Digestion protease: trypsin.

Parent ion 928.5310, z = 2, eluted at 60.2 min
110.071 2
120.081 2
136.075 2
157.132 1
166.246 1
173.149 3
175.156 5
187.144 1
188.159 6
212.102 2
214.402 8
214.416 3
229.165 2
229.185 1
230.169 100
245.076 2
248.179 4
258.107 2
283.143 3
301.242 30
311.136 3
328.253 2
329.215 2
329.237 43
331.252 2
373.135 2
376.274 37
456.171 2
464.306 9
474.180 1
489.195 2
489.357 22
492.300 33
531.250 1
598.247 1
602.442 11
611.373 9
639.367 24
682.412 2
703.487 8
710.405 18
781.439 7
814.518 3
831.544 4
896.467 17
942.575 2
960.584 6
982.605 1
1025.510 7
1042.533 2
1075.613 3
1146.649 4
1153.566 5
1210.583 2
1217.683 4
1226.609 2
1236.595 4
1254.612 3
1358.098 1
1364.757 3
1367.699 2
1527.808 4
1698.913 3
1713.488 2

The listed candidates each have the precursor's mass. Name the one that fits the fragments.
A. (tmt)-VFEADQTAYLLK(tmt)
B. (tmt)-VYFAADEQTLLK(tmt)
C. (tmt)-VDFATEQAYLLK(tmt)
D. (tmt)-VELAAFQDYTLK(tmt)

B: (tmt)-VYFAADEQTLLK(tmt). b and y ions matched: 7 for A, 21 for B, 7 for C and 5 for D.

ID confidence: almost certain, 99%
Fragment matches:
120.08  imm F
136.08  imm Y
230.17  whole tag
245.08  DE internal
258.11  EQ internal
283.14  YF-CO internal
301.24  a1+
311.14  YF internal
329.24  b1+
373.14  DEQ internal
376.27  y1+
464.31  a2+
474.18  DEQT internal
489.36  y2+
492.30  b2+
602.44  y3+
611.37  a3+
639.37  b3+
682.41  a4+
703.49  y4+
710.41  b4+
781.44  b5+
814.52  y5-NH3+
831.54  y5+
896.47  b6+
942.58  y6-H2O+
960.58  y6+
1025.51  b7+
1075.61  y7+
1146.65  y8+
1153.57  b8+
1217.68  y9+
1236.60  b9-H2O+
1254.61  b9+
1364.76  y10+
1367.70  b10+
1527.81  y11+